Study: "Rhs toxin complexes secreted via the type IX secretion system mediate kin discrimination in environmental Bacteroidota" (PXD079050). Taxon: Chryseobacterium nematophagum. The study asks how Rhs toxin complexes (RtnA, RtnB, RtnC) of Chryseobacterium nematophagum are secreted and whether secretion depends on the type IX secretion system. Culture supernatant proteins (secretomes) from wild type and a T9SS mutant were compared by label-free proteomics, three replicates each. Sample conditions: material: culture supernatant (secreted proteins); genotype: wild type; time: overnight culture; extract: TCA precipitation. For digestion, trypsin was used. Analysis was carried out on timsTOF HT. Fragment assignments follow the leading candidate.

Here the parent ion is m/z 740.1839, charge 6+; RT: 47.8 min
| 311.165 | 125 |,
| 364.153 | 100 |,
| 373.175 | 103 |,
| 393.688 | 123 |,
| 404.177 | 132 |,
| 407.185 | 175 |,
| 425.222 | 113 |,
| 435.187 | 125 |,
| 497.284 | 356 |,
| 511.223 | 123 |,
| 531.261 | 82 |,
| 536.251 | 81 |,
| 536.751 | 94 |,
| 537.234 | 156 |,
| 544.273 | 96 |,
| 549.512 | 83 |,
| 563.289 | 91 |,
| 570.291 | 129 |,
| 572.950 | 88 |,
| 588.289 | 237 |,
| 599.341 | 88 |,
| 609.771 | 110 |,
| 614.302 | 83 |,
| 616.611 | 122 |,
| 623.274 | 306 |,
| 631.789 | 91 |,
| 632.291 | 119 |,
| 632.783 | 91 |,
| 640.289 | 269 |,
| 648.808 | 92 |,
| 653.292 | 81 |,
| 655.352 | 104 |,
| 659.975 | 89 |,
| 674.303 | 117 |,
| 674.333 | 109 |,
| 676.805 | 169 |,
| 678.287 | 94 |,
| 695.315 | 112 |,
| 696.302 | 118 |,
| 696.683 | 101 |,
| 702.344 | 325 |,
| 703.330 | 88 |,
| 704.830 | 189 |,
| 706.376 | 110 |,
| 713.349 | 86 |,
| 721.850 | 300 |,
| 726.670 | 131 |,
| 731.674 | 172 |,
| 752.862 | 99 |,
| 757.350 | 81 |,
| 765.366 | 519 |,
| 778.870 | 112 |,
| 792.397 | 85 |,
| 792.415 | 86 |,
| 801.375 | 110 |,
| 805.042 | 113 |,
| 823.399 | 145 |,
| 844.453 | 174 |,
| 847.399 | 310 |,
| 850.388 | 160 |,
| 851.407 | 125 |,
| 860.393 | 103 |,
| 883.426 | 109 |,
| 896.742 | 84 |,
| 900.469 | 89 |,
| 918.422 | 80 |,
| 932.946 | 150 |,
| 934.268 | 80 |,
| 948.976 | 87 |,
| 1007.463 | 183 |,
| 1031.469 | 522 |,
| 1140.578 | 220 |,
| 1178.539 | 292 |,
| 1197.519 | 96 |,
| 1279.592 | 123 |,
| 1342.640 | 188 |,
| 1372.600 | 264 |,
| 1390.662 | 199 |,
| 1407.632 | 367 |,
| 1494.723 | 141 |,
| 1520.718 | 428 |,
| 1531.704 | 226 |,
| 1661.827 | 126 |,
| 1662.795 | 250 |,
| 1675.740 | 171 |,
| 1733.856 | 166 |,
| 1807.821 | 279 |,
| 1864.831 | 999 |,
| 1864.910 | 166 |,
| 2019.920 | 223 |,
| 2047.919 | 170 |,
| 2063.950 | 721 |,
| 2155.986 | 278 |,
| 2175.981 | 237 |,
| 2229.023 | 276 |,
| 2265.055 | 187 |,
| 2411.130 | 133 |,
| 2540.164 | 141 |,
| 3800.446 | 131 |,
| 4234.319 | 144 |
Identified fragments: 497.28 (y4+), 655.35 (y6+), 792.42 (y7+), 1140.58 (y10+), 614.30 (y11++), 721.85 (y13++), 765.37 (y14++), 1807.82 (y16+), 1864.83 (y17+), 659.98 (y18+++), 731.67 (y20+++), 2411.13 (y22+), 2540.16 (y23+), 847.40 (y23+++), 425.22 (b4+), 588.29 (b5+), 702.34 (b6+), 1031.47 (b9+), 1178.54 (b10+), 1279.59 (b11+), 640.29 (b11++), 1407.63 (b12+), 1520.72 (b13+), 1662.80 (b15+), 1733.86 (b16+), 1675.74 (y15-NH3+), 2047.92 (y19-NH3+), 2175.98 (y20-NH3+), 407.19 (b7-NH3++), 631.79 (b11-NH3++), 695.32 (b12-H2O++), 823.40 (b15-NH3++), 2155.99 (b19-NH3+), 364.15 (int. AYE), 373.18 (int. SIGD), 435.19 (int. AAYE), 511.22 (int. AYEF), 632.29 (b11-NH3++ M+1)
Shortlist:
#1 RPNGYNQSNFTQIAAAYEFAQSIGDYSTNSPNHHGTPPQR [0.99]
Modified residues: none
Chemical formula: C192H279N59O64
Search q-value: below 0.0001
Precursor neutral mass: 4435.060 Da
Stretches of unproven order: R1-G4, Q7-N9, F19-A20, Q21-S22, D25-Y26, T28-N29, P31-H33, G35-T36, P37-R40